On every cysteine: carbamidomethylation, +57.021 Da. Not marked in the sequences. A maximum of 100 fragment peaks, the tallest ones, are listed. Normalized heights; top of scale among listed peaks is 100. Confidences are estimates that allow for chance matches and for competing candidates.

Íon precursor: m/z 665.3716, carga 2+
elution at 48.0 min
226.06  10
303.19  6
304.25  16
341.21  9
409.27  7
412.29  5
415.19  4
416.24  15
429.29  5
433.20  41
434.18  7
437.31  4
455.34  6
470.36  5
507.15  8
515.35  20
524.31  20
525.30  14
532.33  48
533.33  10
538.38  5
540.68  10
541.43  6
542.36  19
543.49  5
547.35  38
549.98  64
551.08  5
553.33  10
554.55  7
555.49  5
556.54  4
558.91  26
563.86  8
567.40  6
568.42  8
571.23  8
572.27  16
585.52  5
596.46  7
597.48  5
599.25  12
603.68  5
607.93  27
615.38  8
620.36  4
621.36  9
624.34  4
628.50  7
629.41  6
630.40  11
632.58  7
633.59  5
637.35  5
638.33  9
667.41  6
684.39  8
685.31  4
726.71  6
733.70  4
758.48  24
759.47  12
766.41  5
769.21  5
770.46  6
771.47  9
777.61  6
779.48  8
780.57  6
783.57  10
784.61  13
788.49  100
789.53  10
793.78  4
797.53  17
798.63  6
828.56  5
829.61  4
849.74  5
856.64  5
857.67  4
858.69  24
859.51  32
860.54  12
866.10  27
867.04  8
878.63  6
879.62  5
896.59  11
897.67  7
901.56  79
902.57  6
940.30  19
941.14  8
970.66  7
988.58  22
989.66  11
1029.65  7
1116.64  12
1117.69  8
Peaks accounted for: 304.25 [y2]; 341.21 [b3]; 416.24 [y3-NH3]; 433.20 [y3]; 434.18 [y3 iso1]; 470.36 [b4]; 515.35 [y4-NH3]; 532.33 [y4]; 533.33 [y4 iso1]; 549.98 [y9-H2O 2+]; 553.33 [b5-H2O]; 558.91 [y9 2+]; 615.38 [y10 2+]; 667.41 [b6-NH3]; 684.39 [b6]; 685.31 [b6 iso1]; 758.48 [y6]; 759.47 [y6 iso1]; 779.48 [b7-H2O]; 797.53 [b7]; 798.63 [b7 iso1]; 859.51 [y7]; 860.54 [y7 iso1]; 878.63 [b8-H2O]; 896.59 [b8]; 897.67 [b8 iso1]; 970.66 [y8-H2O]; 988.58 [y8]; 989.66 [y8 iso1]; 1116.64 [y9]; 1117.69 [y9 iso1]
Call: VLQETILVEER as its M+1 isotope
Confidence in the match: very likely, 90%
Alternatives: DANKLQIMLQR [long shot, 5%]
Modified residues: none | Elemental formula: C58H101N15O20 | Species: Mus musculus

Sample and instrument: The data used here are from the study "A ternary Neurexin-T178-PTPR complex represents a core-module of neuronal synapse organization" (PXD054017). The study's record names Mus musculus and Rattus norvegicus. Protease used: trypsin. Peptide fragmentation: CID. MS2 resolution: low (0.5 m/z tolerance).